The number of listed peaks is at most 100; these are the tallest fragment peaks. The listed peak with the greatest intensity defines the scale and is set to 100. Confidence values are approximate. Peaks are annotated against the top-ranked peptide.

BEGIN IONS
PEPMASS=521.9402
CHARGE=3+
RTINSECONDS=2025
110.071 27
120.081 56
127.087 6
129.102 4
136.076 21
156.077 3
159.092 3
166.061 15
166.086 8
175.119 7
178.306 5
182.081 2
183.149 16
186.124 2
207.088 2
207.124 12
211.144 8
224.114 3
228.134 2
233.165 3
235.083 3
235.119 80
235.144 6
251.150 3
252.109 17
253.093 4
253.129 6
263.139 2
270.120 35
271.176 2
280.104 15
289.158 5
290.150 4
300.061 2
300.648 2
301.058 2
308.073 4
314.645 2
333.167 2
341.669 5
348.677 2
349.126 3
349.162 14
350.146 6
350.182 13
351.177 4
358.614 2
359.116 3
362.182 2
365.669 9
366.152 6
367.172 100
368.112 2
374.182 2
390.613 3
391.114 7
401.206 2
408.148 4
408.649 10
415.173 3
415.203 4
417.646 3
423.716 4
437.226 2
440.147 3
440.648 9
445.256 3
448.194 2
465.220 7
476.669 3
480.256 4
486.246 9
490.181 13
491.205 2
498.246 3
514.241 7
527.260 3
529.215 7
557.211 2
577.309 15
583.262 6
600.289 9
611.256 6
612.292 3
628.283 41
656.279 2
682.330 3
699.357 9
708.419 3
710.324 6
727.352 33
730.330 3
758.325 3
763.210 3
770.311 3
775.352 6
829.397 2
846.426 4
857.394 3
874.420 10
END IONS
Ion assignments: 110.071 = H immonium; 120.081 = F immonium; 136.076 = Y immonium; 183.149 = internal IP-CO; 207.124 = internal PH-CO; 211.144 = internal IP; 235.119 = internal PH; 235.144 = a2+; 252.109 = y2-H2O+; 253.093 = y2-NH3+; 263.139 = b2+; 270.120 = y2+; 289.158 = y5++; 314.645 = b5++; 349.162 = y3-H2O+; 350.146 = y3-NH3+; 351.177 = internal HNV; 366.152 = internal NHN; 367.172 = y3+; 415.173 = internal YNH; 445.256 = internal PIPH; 465.220 = internal NHNV; 480.256 = y4+; 486.246 = a4+; 498.246 = internal HNVF; 514.241 = b4+; 529.215 = internal YNHN; 577.309 = y5+; 600.289 = a5+; 611.256 = b5-NH3+; 628.283 = b5+; 699.357 = a6+; 710.324 = b6-NH3+; 727.352 = b6+; 846.426 = a7+; 857.394 = b7-NH3+; 874.420 = b7+
Putative peptide: VYNHNVFIPIPHN - secure
Modifications: none
Elemental formula: C74H106N20O18
Calculated monoisotopic mass: 1562.7994 Da
Precursor error: -0.4 ppm
Share of listed intensity explained: 69%
Bond coverage: 9 of 12
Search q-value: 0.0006
Measured neutral mass: 1562.799 Da
Residues the ladder does not order: V1-Y2, N3-H4, H12-N13

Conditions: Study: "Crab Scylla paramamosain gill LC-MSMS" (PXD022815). This sample is of Scylla paramamosain origin. Proteolytic enzyme: trypsin. Fragment spectra were generated by HCD and measured on Orbitrap Fusion Lumos.